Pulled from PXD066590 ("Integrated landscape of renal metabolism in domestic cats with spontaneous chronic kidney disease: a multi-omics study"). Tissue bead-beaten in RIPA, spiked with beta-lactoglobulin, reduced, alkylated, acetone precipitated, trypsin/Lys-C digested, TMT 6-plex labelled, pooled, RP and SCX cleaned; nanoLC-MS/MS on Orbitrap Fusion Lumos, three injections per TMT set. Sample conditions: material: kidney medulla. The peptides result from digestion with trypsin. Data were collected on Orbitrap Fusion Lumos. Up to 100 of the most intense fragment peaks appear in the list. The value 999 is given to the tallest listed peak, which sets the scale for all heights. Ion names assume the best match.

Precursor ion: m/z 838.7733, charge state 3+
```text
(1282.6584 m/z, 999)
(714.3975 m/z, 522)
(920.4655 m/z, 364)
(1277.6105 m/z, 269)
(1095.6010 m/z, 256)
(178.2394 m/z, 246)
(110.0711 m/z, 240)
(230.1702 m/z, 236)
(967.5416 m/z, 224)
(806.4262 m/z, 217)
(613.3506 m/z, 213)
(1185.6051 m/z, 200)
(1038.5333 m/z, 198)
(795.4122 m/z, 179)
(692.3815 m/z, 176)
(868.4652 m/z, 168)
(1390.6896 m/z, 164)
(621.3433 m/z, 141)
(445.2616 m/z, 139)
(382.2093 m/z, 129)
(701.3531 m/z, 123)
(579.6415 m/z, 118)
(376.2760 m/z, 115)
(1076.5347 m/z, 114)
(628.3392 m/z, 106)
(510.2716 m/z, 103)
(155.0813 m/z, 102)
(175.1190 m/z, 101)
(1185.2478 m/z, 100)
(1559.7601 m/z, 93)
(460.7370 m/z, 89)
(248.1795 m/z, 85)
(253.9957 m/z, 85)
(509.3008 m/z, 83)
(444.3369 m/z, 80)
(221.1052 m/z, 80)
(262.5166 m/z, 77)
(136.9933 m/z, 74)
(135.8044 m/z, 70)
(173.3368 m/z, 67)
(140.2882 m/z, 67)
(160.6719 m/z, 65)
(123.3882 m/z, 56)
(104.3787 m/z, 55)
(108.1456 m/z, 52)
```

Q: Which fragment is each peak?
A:
- 175.1190: y1 +R
- 795.4122: y7
- 1038.5333: y10 +GSV
- 1185.6051: y11 +F
- 1282.6584: y12 +P
- 445.2616: b2 +(tmt)-SQ
- 613.3506: b4 +PA
- 714.3975: b5 +T
- 868.4652: b7 +PG
- 967.5416: b8 +V
- 1095.6010: b9 +Q
- 701.3531: y13-H2O++
- 155.0813: int. PG
- 382.2093: int. PGVQ
- 110.0711: H immonium
- 230.1702: intact tag

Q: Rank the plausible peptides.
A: (tmt)-SQPATPGVQHPFGSVPFGYGVR
Conf.: almost certain, 99%

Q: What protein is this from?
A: Cytochrome P450 family 27 subfamily A member 1 (CYP27A1, A0ABI7YWZ8), residues 457 to 478.

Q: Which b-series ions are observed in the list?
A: b2, b4, b5, b7, b8 and b9.

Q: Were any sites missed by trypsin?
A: There are none.